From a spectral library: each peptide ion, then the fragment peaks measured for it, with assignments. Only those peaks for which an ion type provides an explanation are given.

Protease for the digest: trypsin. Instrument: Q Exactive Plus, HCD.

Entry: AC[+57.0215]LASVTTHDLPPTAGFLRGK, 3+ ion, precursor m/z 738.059
187.107 40 y2-NH3+
204.080 18 a2+
204.133 15 y2+
232.074 64 b2+
345.157 25 b3+
473.777 14 y9++
522.301 59 y10++
677.415 19 y6+
805.937 14 y15++
849.494 16 y8+
898.979 22 y17++
934.502 29 y18++
946.547 57 y9+
991.034 23 y19++
991.540 31 y19++ isotope
1043.596 100 y10+
1056.473 22 b10+
1141.568 15 a11+
1156.687 21 y11+
1169.559 29 b11+
How sure: 0.99

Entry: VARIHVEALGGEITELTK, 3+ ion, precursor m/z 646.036
143.117 14 a2+
147.112 41 y1+
157.133 26 int(AL-CO)
159.075 9 int(GE-CO)
171.112 13 b2+
185.128 16 int(AL)
187.071 9 int(GE)
187.143 15 int(IT-CO)
197.128 13 int(IT-H2O)
201.122 27 int(VE-CO)
215.138 18 int(IT)
229.117 15 int(VE)
243.132 11 int(EI)
248.159 17 y2+
289.181 37 b5++
300.154 11 int(VEA)
338.715 24 b6++
357.173 8 int(LGGE)
361.241 11 y3+
403.236 85 b7++
438.754 100 b8++
490.288 9 y4+
577.354 68 b5+
591.334 23 y5+
616.837 12 b12++
676.429 10 b6+
704.421 15 y6+
788.424 8 b15++
805.471 13 b7+
876.503 25 b8+
890.483 20 y8+
947.499 62 y9+
1060.586 18 y10+
1131.624 14 y11+
How sure: 0.99